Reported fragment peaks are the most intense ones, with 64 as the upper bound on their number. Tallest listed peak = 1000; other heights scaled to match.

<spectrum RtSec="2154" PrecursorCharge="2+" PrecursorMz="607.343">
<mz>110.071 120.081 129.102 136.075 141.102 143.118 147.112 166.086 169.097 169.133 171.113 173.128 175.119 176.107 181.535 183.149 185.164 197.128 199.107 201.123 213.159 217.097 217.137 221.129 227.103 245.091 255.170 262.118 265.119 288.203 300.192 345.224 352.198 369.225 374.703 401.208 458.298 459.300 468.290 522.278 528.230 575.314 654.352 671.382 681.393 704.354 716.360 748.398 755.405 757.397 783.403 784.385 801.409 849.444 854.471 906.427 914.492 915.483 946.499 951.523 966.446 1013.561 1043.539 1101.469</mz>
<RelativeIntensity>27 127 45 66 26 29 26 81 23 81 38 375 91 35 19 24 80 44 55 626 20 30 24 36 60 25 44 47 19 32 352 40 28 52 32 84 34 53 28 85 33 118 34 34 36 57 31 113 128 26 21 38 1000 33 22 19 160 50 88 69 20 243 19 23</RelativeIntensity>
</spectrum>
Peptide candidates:
- TVVIPETEAVR 0.99
Chemical formula: C53H92N14O18
Calculated mass: 1212.6714 Da
Explained intensity: 64%
Bonds covered: 7 of 10
Taxon: Mus musculus
Measured neutral mass: 1212.671 Da
Peak assignments: 175.12 is y1, 345.22 is y3, 575.31 is y5, 704.35 is y6, 801.41 is y7, 401.21 is y7²⁺, 914.49 is y8, 1013.56 is y9, 201.12 is b2, 300.19 is b3, 783.40 is y7-H2O, 784.39 is y7-NH3, 173.13 is a2, 143.12 is int AV-CO, 171.11 is int AV, 185.16 is int VI-CO, 199.11 is int PE-CO, 213.16 is int VI, 227.10 is int PE, 528.23 is int PETEA

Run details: The sample under study is from Mus musculus. Sample conditions: material: liver extracellular matrix scaffold; genotype: wild type (Mfap2+/+ littermate); treatment: carbon tetrachloride (CCl4) injection; time: 8 weeks of CCl4; extract: decellularized insoluble matrix, in-solution digest. Digest: trypsin. Measured on LTQ Orbitrap Elite (HCD).